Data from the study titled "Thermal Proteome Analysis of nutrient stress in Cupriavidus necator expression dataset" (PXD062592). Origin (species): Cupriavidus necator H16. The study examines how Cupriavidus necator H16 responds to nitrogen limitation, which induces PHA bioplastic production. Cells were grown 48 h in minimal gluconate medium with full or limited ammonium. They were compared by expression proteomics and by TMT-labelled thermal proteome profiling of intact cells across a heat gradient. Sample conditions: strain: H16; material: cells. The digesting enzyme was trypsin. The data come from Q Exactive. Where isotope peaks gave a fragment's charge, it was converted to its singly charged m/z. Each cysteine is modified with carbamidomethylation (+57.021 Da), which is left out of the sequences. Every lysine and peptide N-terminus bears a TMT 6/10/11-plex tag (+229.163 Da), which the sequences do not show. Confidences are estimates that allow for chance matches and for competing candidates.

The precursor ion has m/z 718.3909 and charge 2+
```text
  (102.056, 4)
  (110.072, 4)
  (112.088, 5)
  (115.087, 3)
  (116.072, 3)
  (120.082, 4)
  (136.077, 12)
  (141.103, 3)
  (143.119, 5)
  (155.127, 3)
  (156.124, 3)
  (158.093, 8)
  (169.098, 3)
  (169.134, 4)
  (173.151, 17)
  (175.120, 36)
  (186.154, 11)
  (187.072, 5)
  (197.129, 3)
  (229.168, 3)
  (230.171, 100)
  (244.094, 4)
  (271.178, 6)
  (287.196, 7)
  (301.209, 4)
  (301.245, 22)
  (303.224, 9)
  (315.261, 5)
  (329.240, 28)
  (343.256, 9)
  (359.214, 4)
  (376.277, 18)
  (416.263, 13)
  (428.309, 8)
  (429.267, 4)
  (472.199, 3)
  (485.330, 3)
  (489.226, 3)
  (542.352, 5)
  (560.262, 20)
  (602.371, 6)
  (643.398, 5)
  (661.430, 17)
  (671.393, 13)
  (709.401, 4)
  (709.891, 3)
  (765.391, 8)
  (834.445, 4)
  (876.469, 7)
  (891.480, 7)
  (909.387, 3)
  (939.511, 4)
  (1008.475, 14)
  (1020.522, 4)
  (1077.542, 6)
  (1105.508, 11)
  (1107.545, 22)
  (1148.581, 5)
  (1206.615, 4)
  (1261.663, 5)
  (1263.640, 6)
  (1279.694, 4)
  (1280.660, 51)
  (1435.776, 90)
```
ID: VVGGEYGEGALR
Assignment confidence: 99%
Alternatives: none found
Formula: C60[13C]4H103N16[15N]O20; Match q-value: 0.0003; Protein: Ysc84 actin-binding domain-containing protein (H16_A0495, Q0KEC6); Location: 83-94; Peptide ends: one end was not made by the enzyme
Ions assigned: 175.12 [y1+], 416.26 [y4+], 765.39 [y7+], 1008.48 [y10+], 1107.55 [y11+], 329.24 [b1+], 428.31 [b2+], 485.33 [b3+], 542.35 [b4+], 671.39 [b5+], 891.48 [b7+], 1020.52 [b8+], 1077.54 [b9+], 1148.58 [b10+], 1261.66 [b11+], 158.09 [y1-NH3+], 271.18 [y2-NH3+], 301.25 [a1+], 643.40 [a5+], 1435.78 [p+], 244.09 [internal-GGE], 102.06 [immonium E], 112.09 [immonium R-NH3], 136.08 [immonium Y], 230.17 [whole tag]